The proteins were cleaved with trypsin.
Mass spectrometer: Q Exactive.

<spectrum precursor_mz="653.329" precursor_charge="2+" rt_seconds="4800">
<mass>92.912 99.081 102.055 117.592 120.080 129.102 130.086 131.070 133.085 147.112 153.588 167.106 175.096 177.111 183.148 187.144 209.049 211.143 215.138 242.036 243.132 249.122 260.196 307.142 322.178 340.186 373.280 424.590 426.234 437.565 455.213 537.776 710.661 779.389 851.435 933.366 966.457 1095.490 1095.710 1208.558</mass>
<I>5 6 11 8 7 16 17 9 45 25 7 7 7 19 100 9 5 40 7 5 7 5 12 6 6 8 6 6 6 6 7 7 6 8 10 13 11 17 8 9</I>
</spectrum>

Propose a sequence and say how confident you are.
PLEDEFSDILK (prob. 0.99)

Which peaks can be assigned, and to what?
102.055 is E immonium; 120.080 is F immonium; 129.102 is y(1)-H2O; 130.086 is y(1)-NH3; 147.112 is y(1); 183.148 is a(2); 211.143 is b(2); 215.138 is int. LE-CO; 243.132 is int. LE; 260.196 is y(2); 322.178 is b(3)-H2O; 340.186 is b(3); 373.280 is y(3); 426.234 is y(7)²⁺; 455.213 is b(4); 851.435 is y(7); 933.366 is b(8)

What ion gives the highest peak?
The ion a(2) accounts for m/z 183.148: the first 2 residues (PL), charge 1+, minus CO.